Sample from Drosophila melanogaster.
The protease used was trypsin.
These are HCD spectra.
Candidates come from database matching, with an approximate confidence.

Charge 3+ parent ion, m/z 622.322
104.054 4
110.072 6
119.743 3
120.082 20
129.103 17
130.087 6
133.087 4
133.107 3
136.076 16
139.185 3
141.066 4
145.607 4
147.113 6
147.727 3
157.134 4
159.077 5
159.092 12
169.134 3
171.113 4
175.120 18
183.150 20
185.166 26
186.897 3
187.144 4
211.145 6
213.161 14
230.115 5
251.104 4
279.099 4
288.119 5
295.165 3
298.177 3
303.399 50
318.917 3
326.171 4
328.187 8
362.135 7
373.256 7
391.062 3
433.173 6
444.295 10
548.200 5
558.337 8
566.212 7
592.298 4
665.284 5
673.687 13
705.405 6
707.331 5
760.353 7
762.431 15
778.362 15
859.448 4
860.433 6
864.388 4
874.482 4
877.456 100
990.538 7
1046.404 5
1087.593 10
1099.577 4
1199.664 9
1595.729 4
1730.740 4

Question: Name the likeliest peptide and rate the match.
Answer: IVDYTADPIN(deam)GFNAVVR
Chance of being right: 99%
Other possibilities: none

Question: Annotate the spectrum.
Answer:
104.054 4 unassigned
110.072 6 unassigned
119.743 3 unassigned
120.082 20 immonium F
129.103 17 unassigned
130.087 6 unassigned
133.087 4 unassigned
133.107 3 unassigned
136.076 16 immonium Y
139.185 3 unassigned
141.066 4 unassigned
145.607 4 unassigned
147.113 6 unassigned
147.727 3 unassigned
157.134 4 unassigned
159.077 5 unassigned
159.092 12 unassigned
169.134 3 unassigned
171.113 4 internal AV
175.120 18 y1+
183.150 20 internal PI-CO
185.166 26 a2+
186.897 3 unassigned
187.144 4 unassigned
211.145 6 internal PI
213.161 14 b2+
230.115 5 unassigned
251.104 4 internal DY-CO
279.099 4 internal DY
288.119 5 internal TAD
295.165 3 unassigned
298.177 3 unassigned
303.399 50 unassigned
318.917 3 unassigned
326.171 4 internal DPI
328.187 8 b3+
362.135 7 unassigned
373.256 7 y3+
391.062 3 unassigned
433.173 6 unassigned
444.295 10 y4+
548.200 5 unassigned
558.337 8 y5+
566.212 7 unassigned
592.298 4 b5+
665.284 5 unassigned
673.687 13 unassigned
705.405 6 y6+
707.331 5 unassigned
760.353 7 b7-H2O+
762.431 15 y7+
778.362 15 b7+
859.448 4 unassigned
860.433 6 y8-NH3+
864.388 4 unassigned
874.482 4 unassigned
877.456 100 y8+
990.538 7 y9+
1046.404 5 unassigned
1087.593 10 y10+
1099.577 4 unassigned
1199.664 9 unassigned
1595.729 4 unassigned
1730.740 4 unassigned

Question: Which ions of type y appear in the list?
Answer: y1, y3, y4, y5, y6, y7, y8, y9 and y10.